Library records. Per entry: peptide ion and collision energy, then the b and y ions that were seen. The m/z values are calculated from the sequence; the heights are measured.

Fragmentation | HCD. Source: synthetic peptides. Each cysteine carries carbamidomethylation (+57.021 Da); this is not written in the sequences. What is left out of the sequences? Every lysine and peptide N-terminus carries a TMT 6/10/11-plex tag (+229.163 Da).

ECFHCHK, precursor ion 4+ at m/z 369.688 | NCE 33
257.1710 / 17 y2^2
270.8129 / 10 y4^3
337.1863 / 26 y3^2
359.2128 / 49 b1
367.4916 / 4 b6^3
376.2757 / 100 y1
402.1890 / 4 b4^2
405.7157 / 33 y4^2
479.2499 / 5 y5^2
482.2043 / 4 b5^2
513.3347 / 34 y2
519.2435 / 55 b2
559.2653 / 3 y6^2
666.3119 / 15 b3
673.3653 / 17 y3

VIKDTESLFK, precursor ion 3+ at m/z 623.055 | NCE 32
329.2386 / 15 b1
376.2757 / 17 y1
400.2939 / 7 b3^2
442.3227 / 6 b2
457.8074 / 100 b4^2
508.3312 / 11 b5^2
523.3442 / 23 y2
572.8525 / 33 b6^2
616.3685 / 24 b7^2
636.4282 / 11 y3
672.9106 / 22 b8^2
713.4213 / 11 y8^2
723.4603 / 22 y4
746.4448 / 12 b9^2
769.9633 / 31 y9^2
852.5028 / 9 y5
914.6075 / 2 b4
953.5505 / 39 y6
1068.5775 / 6 y7
1144.6978 / 3 b6
1231.7299 / 2 b7
1344.8138 / 2 b8

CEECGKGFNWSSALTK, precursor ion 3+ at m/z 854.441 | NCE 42
376.2757 / 100 y1
390.2009 / 55 b1
477.3234 / 68 y2
519.2435 / 39 b2
590.4075 / 33 y3
611.8016 / 18 b6^2
640.3124 / 21 b7^2
648.2861 / 32 b3
661.4446 / 20 y4
713.8466 / 13 b8^2
748.4766 / 27 y5
770.8680 / 48 b9^2
808.3167 / 14 b4
835.5087 / 35 y6
863.9077 / 7 b10^2
865.3381 / 14 b5
907.4238 / 11 b11^2
950.9398 / 9 b12^2
986.4583 / 4 b13^2
1021.5880 / 8 y7
1135.6309 / 6 y8
1339.7208 / 4 y10
1540.7289 / 4 b9

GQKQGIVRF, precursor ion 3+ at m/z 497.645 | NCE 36
166.0863 / 18 y1
287.1917 / 5 b1
322.1874 / 7 y2
386.7577 / 19 b3^2
415.2502 / 14 b2
421.2558 / 6 y3
450.7870 / 20 b4^2
479.2977 / 100 b5^2
535.8398 / 99 b6^2
538.8425 / 6 y7^2
585.3740 / 59 b7^2
591.3613 / 14 y5
602.8718 / 8 y8^2
719.4199 / 10 y6
957.5882 / 4 b5

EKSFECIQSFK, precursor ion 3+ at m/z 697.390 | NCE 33
262.1757 / 2 y2^2
358.7390 / 6 b2^2
359.2128 / 7 b1
369.7210 / 3 y4^2
376.2757 / 32 y1
402.2550 / 8 b3^2
475.7892 / 14 b4^2
523.3442 / 27 y2
540.3105 / 42 b5^2
610.3762 / 64 y3
620.3258 / 100 b6^2
676.8679 / 46 b7^2
716.4707 / 2 b2
738.4348 / 46 y4
740.8972 / 52 b8^2
784.4131 / 16 b9^2
803.5027 / 1 b3
851.5188 / 11 y5
857.9474 / 4 b10^2
866.4788 / 6 y10^2
950.5712 / 2 b4
1011.5494 / 8 y6
1079.6138 / 4 b5
1140.5920 / 4 y7
1239.6444 / 4 b6
1352.7284 / 2 b7
1374.6925 / 1 y9

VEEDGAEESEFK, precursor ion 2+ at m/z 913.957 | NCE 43
329.2386 / 94 b1
376.2757 / 81 y1
458.2812 / 80 b2
523.3442 / 65 y2
587.3238 / 32 b3
652.3867 / 18 y3
702.3508 / 100 b4
739.4188 / 33 y4
759.3722 / 44 b5
830.4093 / 35 b6
868.4614 / 17 y5
959.4519 / 28 b7
997.5040 / 6 y6
1068.5410 / 4 y7
1088.4945 / 22 b8
1125.5625 / 16 y8
1175.5265 / 8 b9
1304.5691 / 9 b10
1369.6321 / 5 y10

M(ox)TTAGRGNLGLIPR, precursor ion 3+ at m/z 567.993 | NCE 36
175.1190 / 26 y1
272.1717 / 24 y2
377.2056 / 3 b1
385.2558 / 6 y3
432.2340 / 3 b6^2
498.3398 / 6 y4
517.7662 / 2 b8^2
526.8198 / 2 y10^2
555.3613 / 35 y5
562.3384 / 26 y11^2
579.3010 / 2 b3
602.8189 / 13 b10^2
612.8622 / 100 y12^2
650.3381 / 3 b4
659.3610 / 23 b11^2
663.3860 / 27 y13^2
707.3596 / 3 b5
715.9030 / 10 b12^2
764.4294 / 3 b13^2
839.5098 / 24 y8

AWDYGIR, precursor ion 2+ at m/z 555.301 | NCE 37
175.1190 / 64 y1
288.2030 / 43 y2
301.2073 / 18 b1
487.2866 / 8 b2
508.2878 / 100 y4
602.3136 / 89 b3
623.3148 / 2 y5
765.3769 / 9 b4
809.3940 / 10 y6
822.3984 / 52 b5
935.4824 / 11 b6

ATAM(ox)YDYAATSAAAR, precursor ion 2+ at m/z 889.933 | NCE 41
175.1190 / 67 y1
246.1561 / 10 y2
301.2073 / 79 b1
317.1932 / 9 y3
388.2303 / 21 y4
402.2550 / 61 b2
473.2921 / 52 b3
475.2623 / 27 y5
576.3100 / 11 y6
620.3275 / 17 b4
647.3471 / 13 y7
718.3842 / 17 y8
783.3909 / 4 b5
881.4476 / 100 y9
898.4178 / 17 b6
996.4745 / 11 y10
1061.4811 / 5 b7
1159.5378 / 17 y11

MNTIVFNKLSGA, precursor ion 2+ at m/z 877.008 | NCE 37
147.0764 / 52 y2
361.2107 / 59 b1
475.2536 / 46 b2
576.3013 / 84 b3
689.3854 / 94 b4
703.9152 / 100 b8^2
760.4572 / 75 b9^2
788.4538 / 83 b5
803.9732 / 40 b10^2
818.4933 / 41 y6
832.4839 / 24 b11^2
935.5222 / 33 b6
965.5618 / 63 y7
1049.5651 / 24 b7
1064.6301 / 56 y8
1177.7142 / 24 y9
1278.7620 / 13 y10
1392.8048 / 29 y11

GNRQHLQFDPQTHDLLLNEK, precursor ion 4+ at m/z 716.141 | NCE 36
376.2757 / 23 y1
442.5686 / 2 b9^3
468.2723 / 2 b6^2
505.3183 / 12 y2
532.3016 / 5 b7^2
596.9745 / 5 b13^3
605.8358 / 5 b8^2
619.3613 / 37 y3
635.3169 / 95 b14^3
663.3492 / 100 b9^2
673.0115 / 21 b15^3
710.7062 / 7 b16^3
711.8756 / 7 b10^2
720.4064 / 2 y10^2
732.4453 / 37 y4
768.9328 / 7 y11^2
775.9049 / 23 b11^2
826.4463 / 12 y12^2
845.5294 / 21 y5
952.4717 / 2 b14^2
958.6135 / 9 y6
1073.6404 / 14 y7
1210.6643 / 2 b8
1325.6912 / 5 b9

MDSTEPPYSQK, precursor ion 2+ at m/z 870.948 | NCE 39
361.2107 / 29 b1
376.2757 / 43 y1
426.2448 / 5 y5^2
474.7712 / 16 y6^2
476.2376 / 83 b2
504.3343 / 21 y2
563.2697 / 26 b3
591.3663 / 35 y3
664.3173 / 34 b4
754.4297 / 11 y4
793.3599 / 79 b5
851.4824 / 33 y5
890.4127 / 12 b6
948.5352 / 100 y6
987.4655 / 1 b7
1077.5778 / 4 y7
1150.5288 / 4 b8
1178.6255 / 3 y8
1237.5608 / 2 b9
1265.6575 / 7 y9
1365.6194 / 1 b10
1380.6844 / 2 y10